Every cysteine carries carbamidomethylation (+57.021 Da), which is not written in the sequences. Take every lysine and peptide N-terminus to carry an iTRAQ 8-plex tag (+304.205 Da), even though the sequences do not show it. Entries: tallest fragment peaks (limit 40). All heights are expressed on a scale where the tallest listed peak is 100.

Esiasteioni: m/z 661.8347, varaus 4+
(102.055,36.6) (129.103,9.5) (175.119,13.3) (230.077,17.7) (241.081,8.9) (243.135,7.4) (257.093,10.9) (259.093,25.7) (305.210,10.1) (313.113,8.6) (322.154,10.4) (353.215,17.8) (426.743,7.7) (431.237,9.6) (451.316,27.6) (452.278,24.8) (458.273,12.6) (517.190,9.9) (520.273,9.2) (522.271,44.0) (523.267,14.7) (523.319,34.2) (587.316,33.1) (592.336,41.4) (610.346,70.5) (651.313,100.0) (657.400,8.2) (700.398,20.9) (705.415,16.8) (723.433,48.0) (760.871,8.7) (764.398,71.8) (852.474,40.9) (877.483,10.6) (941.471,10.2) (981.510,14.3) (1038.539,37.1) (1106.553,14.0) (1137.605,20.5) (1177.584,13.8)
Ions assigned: 175.119 = y1; 322.154 = y2; 522.271 = y4; 651.313 = y5; 764.398 = y6; 877.483 = y7; 1106.553 = y9; 1177.584 = y10; 452.278 = b1; 523.319 = b2; 610.346 = b3; 723.433 = b4; 852.474 = b5; 981.510 = b6; 1038.539 = b7; 1137.605 = b8; 458.273 = y4-CH4SO; 587.316 = y5-CH4SO; 700.398 = y6-CH4SO; 592.336 = b3-H2O; 705.415 = b4-H2O; 230.077 = int. ND; 241.081 = int. EE-H2O; 243.135 = int. IE; 259.093 = int. EE; 102.055 = imm(E); 305.210 = cleaved tag
Leading candidate: FASIEEGVNDTADNLLESIM(+15.99)R (99%)
Elemental formula: C105[13C]7H182N29[15N]O41S; Theoretical neutral mass: 2643.3005 Da; Precursor error: +3.5 ppm; Matched intensity: 84%; Protein: inositol-3-phosphate synthase (PHATRDRAFT_45120, B7FWI9); Residues: 234-254; Species: Phaeodactylum tricornutum; Residues the ladder does not order: N9-T11, D13-N14, S18-I19

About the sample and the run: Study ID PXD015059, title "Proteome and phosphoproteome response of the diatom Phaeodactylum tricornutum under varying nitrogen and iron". The analysed material came from Phaeodactylum tricornutum. Sample details: material: cells. Protease: trypsin. Measured on LTQ Orbitrap Velos.